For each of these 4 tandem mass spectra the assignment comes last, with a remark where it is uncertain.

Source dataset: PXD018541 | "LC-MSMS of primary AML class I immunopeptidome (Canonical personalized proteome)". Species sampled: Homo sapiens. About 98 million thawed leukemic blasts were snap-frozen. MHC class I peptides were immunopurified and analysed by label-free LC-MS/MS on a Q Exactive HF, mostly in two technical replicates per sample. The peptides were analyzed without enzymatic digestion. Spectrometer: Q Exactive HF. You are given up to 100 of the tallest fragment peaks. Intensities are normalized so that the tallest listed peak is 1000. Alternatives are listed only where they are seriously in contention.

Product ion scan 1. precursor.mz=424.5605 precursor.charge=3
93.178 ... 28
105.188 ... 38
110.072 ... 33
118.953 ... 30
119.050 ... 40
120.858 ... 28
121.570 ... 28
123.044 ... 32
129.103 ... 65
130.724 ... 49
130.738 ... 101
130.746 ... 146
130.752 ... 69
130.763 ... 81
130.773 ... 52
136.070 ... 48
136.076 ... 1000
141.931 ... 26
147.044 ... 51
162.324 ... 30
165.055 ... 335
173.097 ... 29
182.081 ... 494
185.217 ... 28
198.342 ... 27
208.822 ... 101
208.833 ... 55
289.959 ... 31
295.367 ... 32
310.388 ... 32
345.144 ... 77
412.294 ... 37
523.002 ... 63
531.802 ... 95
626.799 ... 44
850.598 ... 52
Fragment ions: -
Best match: no reliable match

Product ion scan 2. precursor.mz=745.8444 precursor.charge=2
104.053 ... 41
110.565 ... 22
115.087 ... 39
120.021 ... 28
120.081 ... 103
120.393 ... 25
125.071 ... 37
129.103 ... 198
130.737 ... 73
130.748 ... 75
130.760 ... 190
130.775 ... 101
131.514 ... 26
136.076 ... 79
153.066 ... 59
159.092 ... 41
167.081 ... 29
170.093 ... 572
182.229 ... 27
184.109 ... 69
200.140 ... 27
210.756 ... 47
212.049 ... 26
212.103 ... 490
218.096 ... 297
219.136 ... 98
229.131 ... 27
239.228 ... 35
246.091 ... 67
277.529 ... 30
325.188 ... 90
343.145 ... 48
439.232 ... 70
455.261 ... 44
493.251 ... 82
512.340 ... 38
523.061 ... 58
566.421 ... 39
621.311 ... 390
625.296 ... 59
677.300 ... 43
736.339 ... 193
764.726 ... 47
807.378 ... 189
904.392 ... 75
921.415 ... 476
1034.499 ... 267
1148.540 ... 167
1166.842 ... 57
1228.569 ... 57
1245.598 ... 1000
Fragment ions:
imm M: 104.053
imm F: 120.081
int PN-CO: 184.109
int PN: 212.103
a_2: 218.096
b_2: 246.091
int PNL: 325.188
b_3: 343.145
int PNLN: 439.232
y_4: 493.251
y_5: 621.311
int PNLNAD: 625.296
y_6: 736.339
y_7: 807.378
y_8-NH3: 904.392
y_8: 921.415
y_9: 1034.499
y_10: 1148.540
y_11-NH3: 1228.569
y_11: 1245.598
Best match: NMPNLNADQRNGF
Match confidence: 99%
Precursor error: +0.7 ppm; Order not fixed by the main ion series: N1-M2, R10-F13

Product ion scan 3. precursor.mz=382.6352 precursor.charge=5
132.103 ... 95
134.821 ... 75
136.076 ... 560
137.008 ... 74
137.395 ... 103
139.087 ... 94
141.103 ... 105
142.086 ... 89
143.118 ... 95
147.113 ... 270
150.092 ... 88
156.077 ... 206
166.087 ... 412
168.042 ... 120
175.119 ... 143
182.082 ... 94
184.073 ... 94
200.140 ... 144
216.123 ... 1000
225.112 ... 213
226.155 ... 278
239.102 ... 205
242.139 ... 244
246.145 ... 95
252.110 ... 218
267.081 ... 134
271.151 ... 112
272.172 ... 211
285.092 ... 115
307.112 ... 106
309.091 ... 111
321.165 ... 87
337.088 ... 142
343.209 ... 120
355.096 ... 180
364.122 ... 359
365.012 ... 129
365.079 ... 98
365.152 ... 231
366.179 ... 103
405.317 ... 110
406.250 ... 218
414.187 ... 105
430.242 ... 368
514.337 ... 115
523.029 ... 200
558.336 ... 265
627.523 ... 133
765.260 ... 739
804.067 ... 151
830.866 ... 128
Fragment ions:
imm Y: 136.076
y_1: 175.119
y_2: 272.172
y_3: 343.209
y_7^2+: 406.250
y_4: 430.242
y_5: 558.336
Best match: RLRRQPKYPRKSAPR
Match confidence: 90%
Precursor error: +0.1 ppm; Order not fixed by the main ion series: R1-Y8, P9-R10

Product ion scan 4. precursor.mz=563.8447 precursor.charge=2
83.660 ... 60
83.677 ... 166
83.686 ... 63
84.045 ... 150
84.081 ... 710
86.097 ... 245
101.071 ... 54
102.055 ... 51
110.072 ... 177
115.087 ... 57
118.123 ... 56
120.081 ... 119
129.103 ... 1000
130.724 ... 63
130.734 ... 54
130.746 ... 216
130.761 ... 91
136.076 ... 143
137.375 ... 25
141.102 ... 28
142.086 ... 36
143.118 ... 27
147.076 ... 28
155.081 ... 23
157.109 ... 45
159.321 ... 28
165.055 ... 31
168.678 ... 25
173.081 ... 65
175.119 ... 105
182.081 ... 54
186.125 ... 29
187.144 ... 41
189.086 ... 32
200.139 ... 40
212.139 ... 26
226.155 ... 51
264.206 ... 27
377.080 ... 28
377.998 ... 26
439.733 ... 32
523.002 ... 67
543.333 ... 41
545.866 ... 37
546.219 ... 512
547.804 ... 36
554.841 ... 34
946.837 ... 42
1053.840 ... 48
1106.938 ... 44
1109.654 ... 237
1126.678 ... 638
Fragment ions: -
Best match: no peptide assigned